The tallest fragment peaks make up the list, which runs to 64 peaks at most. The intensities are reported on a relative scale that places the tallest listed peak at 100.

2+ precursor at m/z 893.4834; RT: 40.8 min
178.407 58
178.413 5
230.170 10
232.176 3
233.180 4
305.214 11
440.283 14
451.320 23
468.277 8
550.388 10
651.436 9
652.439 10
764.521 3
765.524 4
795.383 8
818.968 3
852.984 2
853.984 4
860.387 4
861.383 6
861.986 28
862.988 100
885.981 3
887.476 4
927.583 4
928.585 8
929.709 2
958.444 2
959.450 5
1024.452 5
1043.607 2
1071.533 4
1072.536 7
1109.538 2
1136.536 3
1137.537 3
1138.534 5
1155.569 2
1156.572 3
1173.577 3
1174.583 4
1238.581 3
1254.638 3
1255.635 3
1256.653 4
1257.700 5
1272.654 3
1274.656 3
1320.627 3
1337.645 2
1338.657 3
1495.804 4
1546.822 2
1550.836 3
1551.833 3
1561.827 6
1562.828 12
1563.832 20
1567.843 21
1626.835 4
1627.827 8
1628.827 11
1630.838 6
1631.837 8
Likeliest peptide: (tmtpro)-YM(ox)EDYLTVK(tmtpro)
Reliability: 0.90
Mods: a TMTpro tag on the N-terminus, oxidation on M2 and a TMTpro tag on K9
Share of listed intensity explained: 18%
Backbone bonds with an ion: 6 of 8
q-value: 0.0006
From protein: Protein arginine N-methyltransferase 1 (PRMT1, Q99873)
Protein's organism: Homo sapiens
Specificity: one end was not made by the enzyme
Residues the ladder does not order: M2-D4
Explained peaks:
178.407 58 [unknown]
178.413 5 [unknown]
230.170 10 [unknown]
232.176 3 [unknown]
233.180 4 [unknown]
305.214 11 [cleaved tag]
440.283 14 [a1]
451.320 23 [y1]
468.277 8 [b1]
550.388 10 [y2]
651.436 9 [y3]
652.439 10 [unknown]
764.521 3 [y4]
765.524 4 [unknown]
795.383 8 [b4-64]
818.968 3 [unknown]
852.984 2 [unknown]
853.984 4 [unknown]
860.387 4 [unknown]
861.383 6 [unknown]
861.986 28 [unknown]
862.988 100 [unknown]
885.981 3 [unknown]
887.476 4 [unknown]
927.583 4 [y5]
928.585 8 [unknown]
929.709 2 [unknown]
958.444 2 [b5-64]
959.450 5 [unknown]
1024.452 5 [unknown]
1043.607 2 [unknown]
1071.533 4 [b6-64]
1072.536 7 [unknown]
1109.538 2 [unknown]
1136.536 3 [unknown]
1137.537 3 [unknown]
1138.534 5 [unknown]
1155.569 2 [unknown]
1156.572 3 [unknown]
1173.577 3 [unknown]
1174.583 4 [unknown]
1238.581 3 [unknown]
1254.638 3 [unknown]
1255.635 3 [unknown]
1256.653 4 [unknown]
1257.700 5 [unknown]
1272.654 3 [unknown]
1274.656 3 [unknown]
1320.627 3 [unknown]
1337.645 2 [unknown]
1338.657 3 [unknown]
1495.804 4 [unknown]
1546.822 2 [unknown]
1550.836 3 [unknown]
1551.833 3 [unknown]
1561.827 6 [unknown]
1562.828 12 [unknown]
1563.832 20 [unknown]
1567.843 21 [unknown]
1626.835 4 [unknown]
1627.827 8 [unknown]
1628.827 11 [unknown]
1630.838 6 [unknown]
1631.837 8 [unknown]

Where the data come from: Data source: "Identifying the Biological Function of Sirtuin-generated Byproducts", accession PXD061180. Species sampled: Homo sapiens. Experimental condition: strain: HCT116; material: cell lysate; extract: soluble fraction after 48-58 °C heat gradient; multiplexed treatments: water control, O-acetyl-ADP-ribose, ADP-ribose, nicotinamide, NAD, AMP (1 mM each). Protease: trypsin. The instrument in this experiment was Orbitrap Fusion Lumos; ions were fragmented by HCD.